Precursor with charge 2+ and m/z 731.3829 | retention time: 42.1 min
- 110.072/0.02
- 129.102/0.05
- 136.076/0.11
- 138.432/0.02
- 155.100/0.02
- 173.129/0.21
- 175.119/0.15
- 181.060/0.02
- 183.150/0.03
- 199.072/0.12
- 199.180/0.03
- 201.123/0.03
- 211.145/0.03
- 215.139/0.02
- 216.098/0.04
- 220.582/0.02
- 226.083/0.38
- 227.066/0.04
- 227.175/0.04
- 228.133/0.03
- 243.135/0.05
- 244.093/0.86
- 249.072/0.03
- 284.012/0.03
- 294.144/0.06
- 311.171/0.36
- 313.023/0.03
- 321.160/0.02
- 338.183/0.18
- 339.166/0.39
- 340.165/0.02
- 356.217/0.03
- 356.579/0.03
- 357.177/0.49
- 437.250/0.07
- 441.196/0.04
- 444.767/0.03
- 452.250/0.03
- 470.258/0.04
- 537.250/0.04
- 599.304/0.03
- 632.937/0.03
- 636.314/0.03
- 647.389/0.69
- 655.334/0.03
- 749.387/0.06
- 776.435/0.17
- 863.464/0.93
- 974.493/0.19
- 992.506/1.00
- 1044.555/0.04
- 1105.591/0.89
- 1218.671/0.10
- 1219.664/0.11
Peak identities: y8 (992.51) | y7 (863.46) | y9 (1105.59) | b2 (244.09) | y5 (647.39) | b3 (357.18) | b3-18 (339.17) | b2-18 (226.08) | y8-18 (974.49) | y2 (338.18) | y6 (776.44) | y1 (175.12) | imm Y (136.08) | y10 isotope (1219.66) | y10 (1218.67) | y3 (437.25) | internal LE (243.14) | internal IL (227.18) | b2-17 (227.07) | b4 (470.26) | a2 (216.10) | internal NI (228.13) | b4-18 (452.25) | b5 (599.30) | internal IL-28 (199.18) | internal ILE (356.22) | internal PI (211.15) | internal PI-28 (183.15) | y2-17 (321.16) | internal LE-28 (215.14)
Possible identities:
- ENILESEPIVYR [99%]
Modified residues: none; Elemental formula: C65H104N16O22; Monoisotopic mass: 1460.7511 Da; Error: +0.1 ppm; Explained intensity: 84%; Bonds covered: 9 of 11; Source protein: Enhancer of mRNA-decapping protein 3 (EDC3, Q96F86); Residues: 248-259; Precursor neutral mass: 1460.751 Da

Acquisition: Sample source (organism): Homo sapiens. Ion dissociation was performed by HCD.